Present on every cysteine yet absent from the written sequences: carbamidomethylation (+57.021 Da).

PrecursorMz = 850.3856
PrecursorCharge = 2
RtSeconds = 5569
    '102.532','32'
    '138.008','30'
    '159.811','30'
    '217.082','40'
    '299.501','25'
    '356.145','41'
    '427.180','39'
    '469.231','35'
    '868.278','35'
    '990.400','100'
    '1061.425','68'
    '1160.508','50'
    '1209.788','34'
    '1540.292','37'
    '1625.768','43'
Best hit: APEELVAPDSGSPDCR
How sure: 90%
Modifications: only the fixed ones
Chemical formula: C69H110N20O28S
Theoretical neutral mass: 1698.7519 Da
Precursor error: +2.8 ppm
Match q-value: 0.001
Measured neutral mass: 1698.757 Da
Order not fixed by the main ion series: A1-E4, P8-R16
Peak labels:
- 990.400: y9
- 1061.425: y10
- 1160.508: y11
- 356.145: int PEE
- 427.180: b4
- 469.231: int PEEL

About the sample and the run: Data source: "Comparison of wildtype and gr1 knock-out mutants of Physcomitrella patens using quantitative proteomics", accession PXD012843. The sample originates from Physcomitrium patens. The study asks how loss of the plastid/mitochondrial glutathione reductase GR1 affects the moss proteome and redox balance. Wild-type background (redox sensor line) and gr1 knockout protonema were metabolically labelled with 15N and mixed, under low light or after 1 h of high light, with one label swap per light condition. Sample conditions: material: protonema; treatment: low light; mixed genotypes: wild type background (plastid roGFP2 sensor line) and gr1 knockout. Enzyme: trypsin. Mass spectrometer: Q Exactive. Fragmentation method: HCD.